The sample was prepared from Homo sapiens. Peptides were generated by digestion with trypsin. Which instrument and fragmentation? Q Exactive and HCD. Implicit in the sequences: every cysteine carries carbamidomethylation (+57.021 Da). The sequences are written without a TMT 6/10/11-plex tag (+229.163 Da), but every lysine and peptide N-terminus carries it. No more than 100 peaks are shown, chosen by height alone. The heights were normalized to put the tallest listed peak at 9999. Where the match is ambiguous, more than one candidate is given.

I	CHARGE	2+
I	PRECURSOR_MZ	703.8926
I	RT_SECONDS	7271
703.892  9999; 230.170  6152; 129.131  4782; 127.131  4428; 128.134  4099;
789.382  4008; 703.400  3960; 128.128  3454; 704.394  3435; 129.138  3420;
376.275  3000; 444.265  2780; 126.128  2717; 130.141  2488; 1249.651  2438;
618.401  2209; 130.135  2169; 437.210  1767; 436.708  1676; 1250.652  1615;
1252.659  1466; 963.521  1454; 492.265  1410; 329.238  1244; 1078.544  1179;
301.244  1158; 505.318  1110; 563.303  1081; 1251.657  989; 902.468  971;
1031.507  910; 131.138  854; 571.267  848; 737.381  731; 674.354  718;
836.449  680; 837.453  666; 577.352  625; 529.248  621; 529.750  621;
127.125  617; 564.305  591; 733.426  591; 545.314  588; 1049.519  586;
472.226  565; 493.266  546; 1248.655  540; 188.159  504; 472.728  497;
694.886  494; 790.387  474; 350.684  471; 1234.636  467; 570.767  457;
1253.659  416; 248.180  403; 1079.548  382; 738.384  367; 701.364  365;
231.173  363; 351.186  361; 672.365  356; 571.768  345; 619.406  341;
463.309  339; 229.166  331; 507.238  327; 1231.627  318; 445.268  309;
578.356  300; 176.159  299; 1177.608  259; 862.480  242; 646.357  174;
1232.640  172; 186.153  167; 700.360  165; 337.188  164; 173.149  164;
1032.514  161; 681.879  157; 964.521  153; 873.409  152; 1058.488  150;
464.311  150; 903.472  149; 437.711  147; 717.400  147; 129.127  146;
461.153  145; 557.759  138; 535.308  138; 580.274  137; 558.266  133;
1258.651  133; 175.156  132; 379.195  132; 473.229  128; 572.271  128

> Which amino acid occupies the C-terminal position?
Lysine, written K.

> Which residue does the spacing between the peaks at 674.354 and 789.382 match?
Between the peaks lies a gap of 115.028, matching aspartate (D), for which the residue mass is 115.027.

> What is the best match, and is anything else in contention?
VDTEDIEK
Estimated probability: 99%

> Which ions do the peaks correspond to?
precursor²⁺ (703.892) | tag ion (230.170) | reporter (129.131) | reporter (127.131) | reporter (128.134) | b5 (789.382) | reporter (128.128) | precursor²⁺ isotope (704.394) | reporter (129.138) | y1 (376.275) | b2 (444.265) | reporter (126.128) | reporter (130.141) | y3 (618.401) | reporter (130.135) | y6 (963.521) | b1 (329.238) | y7 (1078.544) | a1 (301.244) | y2 (505.318) | b6 (902.468) | b7 (1031.507) | reporter (131.138) | b4 (674.354) | reporter (127.125) | y4 (733.426) | b3 (545.314) | precursor-H2O²⁺ (694.886) | b5 isotope (790.387) | y7 isotope (1079.548) | tag ion isotope (231.173) | y3 isotope (619.406) | b2 isotope (445.268) | a4 (646.357) | b7 isotope (1032.514) | y6 isotope (964.521) | b6 isotope (903.472) | reporter (129.127) | int DTED (461.153)

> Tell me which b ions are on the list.
b1, b2, b3, b4, b5, b6 and b7.